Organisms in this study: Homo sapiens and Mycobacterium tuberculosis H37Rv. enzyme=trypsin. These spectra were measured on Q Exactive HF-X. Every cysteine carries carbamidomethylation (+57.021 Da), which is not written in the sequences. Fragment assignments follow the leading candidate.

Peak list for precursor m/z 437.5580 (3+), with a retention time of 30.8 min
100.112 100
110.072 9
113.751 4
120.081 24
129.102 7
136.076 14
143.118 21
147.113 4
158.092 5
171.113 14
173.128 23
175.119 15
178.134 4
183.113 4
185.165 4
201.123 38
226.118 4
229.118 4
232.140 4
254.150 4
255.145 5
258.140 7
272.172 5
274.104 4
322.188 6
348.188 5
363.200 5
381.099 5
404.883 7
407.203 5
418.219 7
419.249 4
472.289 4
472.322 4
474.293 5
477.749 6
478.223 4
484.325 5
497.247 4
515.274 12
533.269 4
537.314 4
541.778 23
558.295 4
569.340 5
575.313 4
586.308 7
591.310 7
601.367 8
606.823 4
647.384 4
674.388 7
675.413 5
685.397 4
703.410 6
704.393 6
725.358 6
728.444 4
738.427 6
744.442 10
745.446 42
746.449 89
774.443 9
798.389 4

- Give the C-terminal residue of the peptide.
  The residue is arginine (R).

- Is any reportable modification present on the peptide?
  Modifications to report: none.

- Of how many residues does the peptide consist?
  Residue count: 11.

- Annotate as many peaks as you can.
  158.092 -> y1-NH3; 175.119 -> y1; 201.123 -> a2; 229.118 -> b2; 232.140 -> y2; 258.140 -> y4 2+; 418.219 -> y3; 477.749 -> y8 2+; 497.247 -> int QRPD; 515.274 -> y4; 533.269 -> y9-NH3 2+; 541.778 -> y9 2+; 586.308 -> y5; 725.358 -> b6; 798.389 -> y7

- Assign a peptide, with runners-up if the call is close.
  DLQRPDAPWGR
Estimated confidence: near certain
Alternative assignments: nothing close

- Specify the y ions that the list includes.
  y1, y2, y3, y4, y5, y7, y8 and y9.

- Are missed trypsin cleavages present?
  None.

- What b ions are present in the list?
  b2 and b6.

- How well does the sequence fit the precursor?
  The mass error is -0.4 ppm, as the calculated m/z is 437.5582.